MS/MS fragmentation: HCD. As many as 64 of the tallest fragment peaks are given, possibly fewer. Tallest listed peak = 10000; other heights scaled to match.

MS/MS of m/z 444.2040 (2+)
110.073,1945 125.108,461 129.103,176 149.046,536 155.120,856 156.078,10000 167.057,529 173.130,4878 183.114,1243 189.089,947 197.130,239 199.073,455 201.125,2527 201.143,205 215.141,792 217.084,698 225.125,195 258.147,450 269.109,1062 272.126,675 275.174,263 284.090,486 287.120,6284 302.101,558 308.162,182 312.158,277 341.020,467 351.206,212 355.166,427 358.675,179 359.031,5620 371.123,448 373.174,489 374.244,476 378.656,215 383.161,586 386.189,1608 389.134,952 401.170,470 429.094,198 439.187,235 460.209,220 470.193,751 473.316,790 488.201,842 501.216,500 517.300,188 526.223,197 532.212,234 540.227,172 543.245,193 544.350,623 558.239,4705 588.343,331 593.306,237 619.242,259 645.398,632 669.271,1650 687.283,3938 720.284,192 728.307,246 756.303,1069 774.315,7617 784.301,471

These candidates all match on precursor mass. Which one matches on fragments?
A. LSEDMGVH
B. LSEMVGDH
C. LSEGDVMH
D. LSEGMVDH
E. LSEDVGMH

Best fit: C
Match counts for b and y ions: 5 for A, 5 for B, 8 for C, 6 for D and 6 for E.

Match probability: 0.99
Fragment ions: {"y1": 156.078, "y7": 774.315, "y2": 287.120, "a2": 173.130, "y5": 558.239, "y6": 687.283, "b2": 201.125, "imm(H)": 110.073, "y6-H2O": 669.271, "y3": 386.189, "b2-H2O": 183.114, "y7-H2O": 756.303, "y2-H2O": 269.109, "int SEGD": 389.134, "int SE-CO": 189.089, "int SE": 217.084, "int GDV": 272.126, "int EGD": 302.101, "y4": 501.216, "int EGD-H2O": 284.090, "int EGDV": 401.170, "int SE-H2O": 199.073, "b3-H2O": 312.158, "y7-H2O++": 378.656, "y5-H2O": 540.227}